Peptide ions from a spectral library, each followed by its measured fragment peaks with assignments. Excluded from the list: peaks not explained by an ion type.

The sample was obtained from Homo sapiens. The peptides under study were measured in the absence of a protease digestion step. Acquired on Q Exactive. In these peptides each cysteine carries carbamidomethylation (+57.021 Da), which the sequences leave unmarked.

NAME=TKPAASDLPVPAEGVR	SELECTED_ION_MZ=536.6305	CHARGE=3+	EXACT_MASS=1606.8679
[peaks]
175.120 [25] "y1"
230.151 [25] "b2"
240.135 [27] "internal-PAA"
298.139 [25] "internal-PAE"
316.152 [35] "internal-SDL"
331.210 [38] "y3"
336.177 [18] "b7++"
441.243 [22] "b9++"
442.193 [65] "internal-PAASD"
460.252 [50] "y4"
531.292 [87] "y5"
555.281 [32] "internal-PAASDL"
611.312 [23] "y6-NH3"
628.343 [999] "y6"
671.337 [96] "b7"
727.410 [38] "y7"
756.429 [18] "a8"
766.411 [21] "b8-H2O"
784.421 [226] "b8"
824.460 [165] "y8"
980.549 [27] "b10"
Conf.: 99%